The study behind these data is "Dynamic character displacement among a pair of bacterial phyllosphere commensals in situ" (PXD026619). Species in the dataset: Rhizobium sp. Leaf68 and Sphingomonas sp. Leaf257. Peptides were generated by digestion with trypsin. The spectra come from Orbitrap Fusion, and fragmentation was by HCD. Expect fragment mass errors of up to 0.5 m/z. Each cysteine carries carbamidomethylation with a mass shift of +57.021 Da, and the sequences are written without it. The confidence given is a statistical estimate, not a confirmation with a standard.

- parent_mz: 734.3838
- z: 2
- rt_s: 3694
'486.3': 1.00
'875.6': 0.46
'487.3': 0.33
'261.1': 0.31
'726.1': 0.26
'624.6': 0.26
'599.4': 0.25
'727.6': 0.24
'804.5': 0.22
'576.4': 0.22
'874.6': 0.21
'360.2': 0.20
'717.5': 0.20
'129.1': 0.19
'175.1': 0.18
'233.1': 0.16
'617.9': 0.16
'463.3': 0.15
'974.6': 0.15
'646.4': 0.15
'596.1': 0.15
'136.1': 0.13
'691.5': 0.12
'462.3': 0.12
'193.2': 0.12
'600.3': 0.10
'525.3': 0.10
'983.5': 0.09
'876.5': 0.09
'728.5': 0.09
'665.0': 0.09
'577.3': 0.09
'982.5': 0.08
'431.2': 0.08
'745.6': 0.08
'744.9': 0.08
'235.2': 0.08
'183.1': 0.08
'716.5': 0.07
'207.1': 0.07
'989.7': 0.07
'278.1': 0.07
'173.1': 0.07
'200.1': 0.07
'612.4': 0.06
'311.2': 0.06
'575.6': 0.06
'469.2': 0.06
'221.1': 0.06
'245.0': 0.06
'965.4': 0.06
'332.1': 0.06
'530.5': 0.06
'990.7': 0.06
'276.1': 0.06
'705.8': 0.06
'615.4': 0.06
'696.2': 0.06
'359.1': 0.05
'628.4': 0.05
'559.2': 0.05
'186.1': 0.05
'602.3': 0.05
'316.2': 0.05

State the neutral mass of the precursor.
In daltons, 1466.753, from (m/z − 1.00728) × 2.

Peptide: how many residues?
Number of residues: 13.

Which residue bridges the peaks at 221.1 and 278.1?
Gap: 57.0 | Match: glycine (G) | Residue mass: 57.0

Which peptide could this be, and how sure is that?
GYGSNDFKIPLTR
Confidence: confident
Alternative assignments: none

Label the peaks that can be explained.
175.1 is y1; 276.1 is y2; 486.3 is y4; 599.4 is y5; 727.6 is y6; 874.6 is y7; 989.7 is y8; 596.1 is y10^2; 624.6 is y11^2; 221.1 is b2; 278.1 is b3; 982.5 is b9; 462.3 is b5-NH3; 965.4 is b9-NH3; 193.2 is a2; 136.1 is immonium Y; 487.3 is y4 iso1; 600.3 is y5 iso1; 728.5 is y6 iso1

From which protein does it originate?
Xanthine dehydrogenase family protein subunit M (N4G62_02775, A0ABU5LM05, Sphingomonas sanguinis), residues 301 to 313.